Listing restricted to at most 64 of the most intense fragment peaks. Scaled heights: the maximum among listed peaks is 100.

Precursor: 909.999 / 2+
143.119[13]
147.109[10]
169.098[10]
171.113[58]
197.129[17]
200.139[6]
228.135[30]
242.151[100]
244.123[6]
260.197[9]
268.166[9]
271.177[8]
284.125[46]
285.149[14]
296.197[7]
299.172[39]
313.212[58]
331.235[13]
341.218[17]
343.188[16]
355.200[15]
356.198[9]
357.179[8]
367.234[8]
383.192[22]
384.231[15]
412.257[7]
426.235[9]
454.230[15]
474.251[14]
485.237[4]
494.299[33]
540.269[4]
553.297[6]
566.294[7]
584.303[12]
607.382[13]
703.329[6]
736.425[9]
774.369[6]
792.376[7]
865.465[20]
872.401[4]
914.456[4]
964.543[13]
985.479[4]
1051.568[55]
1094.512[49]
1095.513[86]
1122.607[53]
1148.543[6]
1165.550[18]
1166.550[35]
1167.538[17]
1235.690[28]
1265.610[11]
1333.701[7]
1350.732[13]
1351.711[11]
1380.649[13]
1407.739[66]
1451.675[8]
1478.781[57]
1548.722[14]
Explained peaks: 260.197 is y2 +LK | 331.235 is y3 +A | 494.299 is y4 +Y | 607.382 is y5 +I | 736.425 is y6 +E | 865.465 is y7 +E | 964.543 is y8 +V | 1051.568 is y9 +S | 1122.607 is y10 +A | 1235.690 is y11 +L | 1407.739 is y13 +GD | 1478.781 is y14 +A | 171.113 is b2 +IG | 242.151 is b3 +A | 341.218 is b4 +V | 412.257 is b5 +A | 584.303 is b7 +GD | 553.297 is y10-NH3^2+ | 1333.701 is y12-NH3 | 566.294 is b7-H2O | 143.119 is a2 | 228.135 is int. GAV | 299.172 is int. GAVA | 357.179 is int. AGDL
Best hit: IGAVAGDLASVEEIYALK 0.99
PTMs: none
Molecular formula: C82H135N19O27
Explained intensity: 52%
From protein: NADH-quinone oxidoreductase (nuoG, Q57DU5)
Observed mass: 1817.983 Da
Order not shown by the fragments: I1-G2, G6-D7, L17-K18
Apparently also in the isolation window: LGVPADVAPFFNDMPAR/2 at m/z 908.96, with 367.234 is b4 | 474.251 is y4 | 1094.512 is y9 | 1165.550 is y10

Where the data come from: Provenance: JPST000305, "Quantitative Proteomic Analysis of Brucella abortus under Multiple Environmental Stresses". In terms of species, the sample is from Brucella abortus. Recorded for this sample: strain: 104-M; material: cells. The digest was prepared with trypsin. Instrument used: Q Exactive.